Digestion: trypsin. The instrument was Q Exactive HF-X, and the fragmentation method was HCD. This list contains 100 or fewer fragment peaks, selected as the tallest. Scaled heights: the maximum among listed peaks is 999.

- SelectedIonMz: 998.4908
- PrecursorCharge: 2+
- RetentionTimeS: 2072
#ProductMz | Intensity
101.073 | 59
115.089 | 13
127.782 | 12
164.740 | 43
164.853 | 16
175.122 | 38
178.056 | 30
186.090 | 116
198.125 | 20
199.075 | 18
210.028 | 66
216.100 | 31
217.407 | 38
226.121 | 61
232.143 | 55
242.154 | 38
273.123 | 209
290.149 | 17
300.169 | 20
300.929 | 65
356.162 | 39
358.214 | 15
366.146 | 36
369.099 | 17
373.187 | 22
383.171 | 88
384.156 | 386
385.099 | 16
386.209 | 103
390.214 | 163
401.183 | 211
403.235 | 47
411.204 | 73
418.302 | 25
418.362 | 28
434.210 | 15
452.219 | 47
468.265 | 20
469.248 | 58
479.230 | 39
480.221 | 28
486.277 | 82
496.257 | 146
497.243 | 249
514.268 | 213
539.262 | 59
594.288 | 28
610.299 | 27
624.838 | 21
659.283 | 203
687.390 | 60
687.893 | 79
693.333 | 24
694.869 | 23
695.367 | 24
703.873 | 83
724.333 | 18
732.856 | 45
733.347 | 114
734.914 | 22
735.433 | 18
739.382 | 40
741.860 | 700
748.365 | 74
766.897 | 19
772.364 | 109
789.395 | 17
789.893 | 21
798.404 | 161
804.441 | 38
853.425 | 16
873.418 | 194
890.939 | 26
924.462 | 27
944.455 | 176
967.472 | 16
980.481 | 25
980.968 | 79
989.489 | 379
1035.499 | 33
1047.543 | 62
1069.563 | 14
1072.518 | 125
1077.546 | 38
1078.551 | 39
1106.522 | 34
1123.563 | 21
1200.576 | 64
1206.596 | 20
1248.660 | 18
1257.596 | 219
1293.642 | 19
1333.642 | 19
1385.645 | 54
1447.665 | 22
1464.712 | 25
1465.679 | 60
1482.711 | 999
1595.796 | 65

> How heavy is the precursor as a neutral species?
Subtract 1.00728 from the m/z and multiply the result by 2: 1994.967 Da.

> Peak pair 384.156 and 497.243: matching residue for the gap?
Observed difference: 113.087. Matching residue: leucine or isoleucine (L/I). Residue mass: 113.084.

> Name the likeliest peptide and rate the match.
[Gln->pyro-Glu]-QSGQLPQGQQATINGDSAGR, probability 99%

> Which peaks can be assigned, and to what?
Imm-Q = 101.073, y1 = 175.122, int GQ = 186.090, int PQ-CO = 198.125, b2 = 199.075, int SAG = 216.100, int PQ = 226.121, y2 = 232.143, int QL = 242.154, int SGQ = 273.123, a4 = 356.162, b4-H2O = 366.146, y4-NH3 = 373.187, b4 = 384.156, int SGQL = 386.209, y4 = 390.214, int PQGQ = 411.204, a5 = 469.248, b5-H2O = 479.230, b5-NH3 = 480.221, b5 = 497.243, int PQGQQ = 539.262, b6 = 594.288, int PQGQQA = 610.299, y7-NH3 = 659.283, y14-NH3++ = 693.333, y15-NH3++ = 741.860, y8-NH3 = 772.364, y8 = 789.395, y16-NH3++ = 798.404, y9-NH3 = 873.418, y18-NH3++ = 890.939, y10-NH3 = 944.455, precursor-H2O++ = 989.489, b10 = 1035.499, y11-NH3 = 1072.518, y12-NH3 = 1200.576, y13-NH3 = 1257.596, y14-NH3 = 1385.645, y15-NH3 = 1482.711, y16-NH3 = 1595.796